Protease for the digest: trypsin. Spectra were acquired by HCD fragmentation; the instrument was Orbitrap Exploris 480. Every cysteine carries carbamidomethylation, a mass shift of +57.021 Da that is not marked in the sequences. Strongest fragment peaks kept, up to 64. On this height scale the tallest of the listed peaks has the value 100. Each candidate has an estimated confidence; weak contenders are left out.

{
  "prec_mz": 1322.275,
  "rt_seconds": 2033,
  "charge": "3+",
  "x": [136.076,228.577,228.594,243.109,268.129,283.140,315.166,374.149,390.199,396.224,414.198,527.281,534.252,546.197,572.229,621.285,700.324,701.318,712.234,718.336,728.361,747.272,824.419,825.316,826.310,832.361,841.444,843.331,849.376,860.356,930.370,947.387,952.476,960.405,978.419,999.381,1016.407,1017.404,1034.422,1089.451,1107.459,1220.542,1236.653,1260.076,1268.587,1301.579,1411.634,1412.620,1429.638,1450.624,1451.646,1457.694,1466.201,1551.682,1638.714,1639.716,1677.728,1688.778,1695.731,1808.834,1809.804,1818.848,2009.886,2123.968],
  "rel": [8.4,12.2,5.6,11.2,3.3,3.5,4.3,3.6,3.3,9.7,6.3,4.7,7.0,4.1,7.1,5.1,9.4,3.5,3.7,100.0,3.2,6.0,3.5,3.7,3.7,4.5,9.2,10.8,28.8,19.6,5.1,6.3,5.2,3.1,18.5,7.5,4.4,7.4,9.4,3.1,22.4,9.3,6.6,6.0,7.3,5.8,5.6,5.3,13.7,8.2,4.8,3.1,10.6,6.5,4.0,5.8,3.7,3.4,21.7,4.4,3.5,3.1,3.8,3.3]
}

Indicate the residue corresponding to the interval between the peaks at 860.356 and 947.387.
A gap of 87.031 fits serine (S), residue mass 87.032.

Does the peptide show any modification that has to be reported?
No reportable modification.

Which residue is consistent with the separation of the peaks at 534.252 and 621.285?
A difference of 87.033 is observed; it matches serine (S), residue mass 87.032.

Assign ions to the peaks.
y3 +QDK	390.199
y5 +GS	534.252
y6 +S	621.285
y7 +P	718.336
y8 +M	849.376
y9 +E	978.419
y10 +E	1107.459
y11 +L	1220.542
y13 +ET	1450.624
y14 +T	1551.682
y15 +S	1638.714
y16 +G	1695.731
y17 +L	1808.834
y19 +SN	2009.886
y24²⁺	1268.587
y28²⁺	1466.201
b2 +NQ	243.109
b3 +M	374.149
b5 +GD	546.197
b7 +SN	747.272
b8 +I	860.356
b9 +S	947.387
b10 +S	1034.422
b13 +PGL	1301.579
b14 +Q	1429.638
y7-H2O	700.324
y9-H2O	960.405
y10-H2O	1089.451
y16-H2O	1677.728
y24-NH3²⁺	1260.076
y28-NH3²⁺	1457.694
b8-NH3	843.331
b9-NH3	930.370
b10-H2O	1016.407
b14-H2O	1411.634
b14-NH3	1412.620
a8	832.361
internal-SNI	315.166
internal-PGLQ	396.224
internal-QPST	414.198
internal-PSTQL	527.281
internal-PSGSQD	572.229
y15 13C	1639.716

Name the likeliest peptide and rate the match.
NQMGDSNISSPGLQPSTQLSNLGSTETLEEMPSGSQDK (confidence 99%)

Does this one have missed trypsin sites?
None present.

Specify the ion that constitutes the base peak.
m/z 718.336, ion y7, the last 7 residues (PSGSQDK), charge 1+.